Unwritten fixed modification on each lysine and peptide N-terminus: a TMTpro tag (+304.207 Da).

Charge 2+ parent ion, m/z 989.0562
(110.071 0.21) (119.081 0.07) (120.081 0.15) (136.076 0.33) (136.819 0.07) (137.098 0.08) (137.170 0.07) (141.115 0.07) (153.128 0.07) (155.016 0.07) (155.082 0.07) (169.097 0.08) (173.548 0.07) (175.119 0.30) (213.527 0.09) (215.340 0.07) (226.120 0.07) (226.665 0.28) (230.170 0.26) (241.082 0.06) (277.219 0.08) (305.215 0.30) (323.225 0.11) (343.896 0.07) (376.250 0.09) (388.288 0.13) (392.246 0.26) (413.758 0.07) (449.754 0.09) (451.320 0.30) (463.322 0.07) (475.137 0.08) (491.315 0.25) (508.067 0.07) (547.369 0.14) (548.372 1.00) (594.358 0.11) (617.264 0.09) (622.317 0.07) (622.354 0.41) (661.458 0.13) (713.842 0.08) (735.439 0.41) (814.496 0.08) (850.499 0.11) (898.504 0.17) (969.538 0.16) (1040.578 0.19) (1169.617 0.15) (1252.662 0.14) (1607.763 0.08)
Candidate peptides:
- SVMLYAAEM(ox)IPK (secure, 99%)
Calculated mass: 1976.0972 Da | Mass error: +0.3 ppm | Intensity explained: 55% | Bond coverage: 11 of 11 | Taxon: Homo sapiens
Assignments:
(110.071 0.21) [unknown] (119.081 0.07) [unknown] (120.081 0.15) [unknown] (136.076 0.33) [Imm-Y] (136.819 0.07) [unknown] (137.098 0.08) [unknown] (137.170 0.07) [unknown] (141.115 0.07) [unknown] (153.128 0.07) [unknown] (155.016 0.07) [unknown] (155.082 0.07) [unknown] (169.097 0.08) [unknown] (173.548 0.07) [unknown] (175.119 0.30) [unknown] (213.527 0.09) [unknown] (215.340 0.07) [unknown] (226.120 0.07) [unknown] (226.665 0.28) [unknown] (230.170 0.26) [unknown] (241.082 0.06) [unknown] (277.219 0.08) [unknown] (305.215 0.30) [whole tag] (323.225 0.11) [unknown] (343.896 0.07) [unknown] (376.250 0.09) [unknown] (388.288 0.13) [unknown] (392.246 0.26) [b1+] (413.758 0.07) [unknown] (449.754 0.09) [unknown] (451.320 0.30) [y1+] (463.322 0.07) [a2+] (475.137 0.08) [unknown] (491.315 0.25) [b2+] (508.067 0.07) [unknown] (547.369 0.14) [unknown] (548.372 1.00) [y2+] (594.358 0.11) [a3+] (617.264 0.09) [unknown] (622.317 0.07) [unknown] (622.354 0.41) [b3+] (661.458 0.13) [y3+] (713.842 0.08) [unknown] (735.439 0.41) [b4+] (814.496 0.08) [unknown] (850.499 0.11) [unknown] (898.504 0.17) [b5+] (969.538 0.16) [b6+] (1040.578 0.19) [b7+] (1169.617 0.15) [b8+] (1252.662 0.14) [b9-CH4SO+] (1607.763 0.08) [unknown]

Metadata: This one is from Homo sapiens. Sample details: strain: LNCaP; material: nuclear lysate. The digest was prepared with trypsin. Fragmentation: HCD; instrument: Orbitrap Exploris 480.